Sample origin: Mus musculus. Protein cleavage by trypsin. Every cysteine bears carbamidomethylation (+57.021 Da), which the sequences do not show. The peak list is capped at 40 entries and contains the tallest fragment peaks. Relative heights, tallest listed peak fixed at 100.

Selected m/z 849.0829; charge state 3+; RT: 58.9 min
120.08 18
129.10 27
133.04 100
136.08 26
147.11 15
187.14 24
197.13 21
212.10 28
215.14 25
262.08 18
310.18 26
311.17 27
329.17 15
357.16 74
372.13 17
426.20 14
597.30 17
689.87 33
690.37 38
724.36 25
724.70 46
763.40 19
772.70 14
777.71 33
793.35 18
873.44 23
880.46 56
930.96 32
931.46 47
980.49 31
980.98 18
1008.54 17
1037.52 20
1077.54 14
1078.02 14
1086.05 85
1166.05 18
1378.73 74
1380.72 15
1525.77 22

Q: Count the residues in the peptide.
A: 22 residues long.

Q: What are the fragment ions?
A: imm F (120.08); y1-H2O (129.10); imm C(cam) (133.04); imm Y (136.08); y1 (147.11); a2 (187.14); b2-H2O (197.13); internal PN (212.10); b2 (215.14); internal TC (262.08); y2 (310.18); internal PNV (311.17); b3-H2O (357.16); internal CPN (372.13); internal PNVD (426.20); y4 (597.30); y12++ (689.87); y12++ iso1 (690.37); y19+++ (724.36); y19+++ iso1 (724.70); y13++ (763.40); y20+++ (777.71); y15++ (873.44); y7 (880.46); y16++ (930.96); y16++ iso1 (931.46); y17++ (980.49); y8 (1008.54); y18++ (1037.52); y19-NH3++ (1077.54); y19++ (1086.05); y20++ (1166.05); y12 (1378.73)

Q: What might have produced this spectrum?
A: ITCPNVDGYFPSSVKPSVTWYK
Reliability: firm, 99%